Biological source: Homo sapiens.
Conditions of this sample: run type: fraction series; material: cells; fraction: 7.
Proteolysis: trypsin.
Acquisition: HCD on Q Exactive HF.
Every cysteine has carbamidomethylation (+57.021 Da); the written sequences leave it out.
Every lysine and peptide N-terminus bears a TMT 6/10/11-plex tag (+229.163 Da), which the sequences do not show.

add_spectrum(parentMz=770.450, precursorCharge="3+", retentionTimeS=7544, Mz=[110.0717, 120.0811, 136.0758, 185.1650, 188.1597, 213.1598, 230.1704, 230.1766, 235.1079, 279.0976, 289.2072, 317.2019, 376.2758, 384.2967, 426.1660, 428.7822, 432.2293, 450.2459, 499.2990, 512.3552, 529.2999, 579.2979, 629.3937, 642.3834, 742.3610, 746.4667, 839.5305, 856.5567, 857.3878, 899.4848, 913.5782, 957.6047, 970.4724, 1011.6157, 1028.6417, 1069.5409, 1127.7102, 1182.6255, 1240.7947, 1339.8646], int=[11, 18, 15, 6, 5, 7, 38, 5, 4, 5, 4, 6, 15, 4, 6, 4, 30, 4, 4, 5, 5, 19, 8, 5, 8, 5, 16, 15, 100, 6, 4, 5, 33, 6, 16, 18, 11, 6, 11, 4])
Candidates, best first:
- SDFYDIVLVATPLNRK (99%)
Modifications: only the fixed ones
Molecular formula: C101[13C]8H175N23[15N]2O29
Calculated monoisotopic mass: 2308.3197 Da
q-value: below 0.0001
From protein: Prenylcysteine oxidase 1 (PCYOX1, Q9UHG3)
Neutral mass: 2308.328 Da
Order taken from the database: P12-R15
Marked peaks:
- 857.3878: b5
- 230.1704: intact tag
- 970.4724: b6
- 432.2293: b2
- 579.2979: b3
- 1069.5409: b7
- 120.0811: imm F
- 1028.6417: y7
- 839.5305: y5-NH3
- 856.5567: y5
- 136.0758: imm Y
- 376.2758: y1
- 1240.7947: y9
- 1127.7102: y8
- 742.3610: b4
- 629.3937: y3-NH3
- 213.1598: internal-IV
- 426.1660: internal-DFY
- 185.1650: internal-IV-CO
- 1182.6255: b8
- 1011.6157: y7-NH3
- 317.2019: b1
- 279.0976: internal-YD
- 957.6047: y6
- 1339.8646: y10
- 428.7822: y5++
- 289.2072: a1